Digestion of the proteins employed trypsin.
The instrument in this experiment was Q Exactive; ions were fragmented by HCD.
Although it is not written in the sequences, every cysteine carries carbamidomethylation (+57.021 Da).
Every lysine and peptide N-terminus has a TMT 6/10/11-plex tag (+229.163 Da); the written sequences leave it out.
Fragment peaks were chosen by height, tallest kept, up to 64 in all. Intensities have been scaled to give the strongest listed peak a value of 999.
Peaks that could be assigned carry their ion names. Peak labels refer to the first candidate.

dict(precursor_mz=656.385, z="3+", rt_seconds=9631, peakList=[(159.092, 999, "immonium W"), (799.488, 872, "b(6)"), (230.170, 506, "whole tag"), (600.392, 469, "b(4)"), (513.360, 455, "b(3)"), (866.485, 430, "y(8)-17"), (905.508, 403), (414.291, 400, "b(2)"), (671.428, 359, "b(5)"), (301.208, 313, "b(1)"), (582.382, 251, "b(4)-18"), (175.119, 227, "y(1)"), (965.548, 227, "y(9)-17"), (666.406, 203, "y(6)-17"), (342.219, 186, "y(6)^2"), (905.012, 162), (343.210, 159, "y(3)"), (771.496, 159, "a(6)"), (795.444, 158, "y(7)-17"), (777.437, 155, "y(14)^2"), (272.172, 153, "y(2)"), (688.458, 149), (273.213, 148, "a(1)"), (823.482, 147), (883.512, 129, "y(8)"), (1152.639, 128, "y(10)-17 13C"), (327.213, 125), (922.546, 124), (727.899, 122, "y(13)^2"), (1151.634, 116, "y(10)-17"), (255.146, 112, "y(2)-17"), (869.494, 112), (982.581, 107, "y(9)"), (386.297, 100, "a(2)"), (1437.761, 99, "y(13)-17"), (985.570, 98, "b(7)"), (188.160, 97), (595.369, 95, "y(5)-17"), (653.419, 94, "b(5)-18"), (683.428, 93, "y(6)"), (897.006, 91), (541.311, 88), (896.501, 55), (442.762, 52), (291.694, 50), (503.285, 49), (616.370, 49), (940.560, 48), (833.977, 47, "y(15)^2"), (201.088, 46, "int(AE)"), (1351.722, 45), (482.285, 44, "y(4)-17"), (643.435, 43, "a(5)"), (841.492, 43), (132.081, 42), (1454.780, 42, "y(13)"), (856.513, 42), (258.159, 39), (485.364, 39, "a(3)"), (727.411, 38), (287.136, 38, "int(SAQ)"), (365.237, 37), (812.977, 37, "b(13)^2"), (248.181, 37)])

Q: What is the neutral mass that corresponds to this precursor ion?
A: 1966.133 Da, the result of (m/z minus 1.00728) times 3.

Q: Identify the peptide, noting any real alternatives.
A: ALVSAQWVAEALRAPR
Match probability: 0.99
Alternative assignments: none close

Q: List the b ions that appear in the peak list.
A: b1, b2, b3, b4, b5, b6, b7 and b13.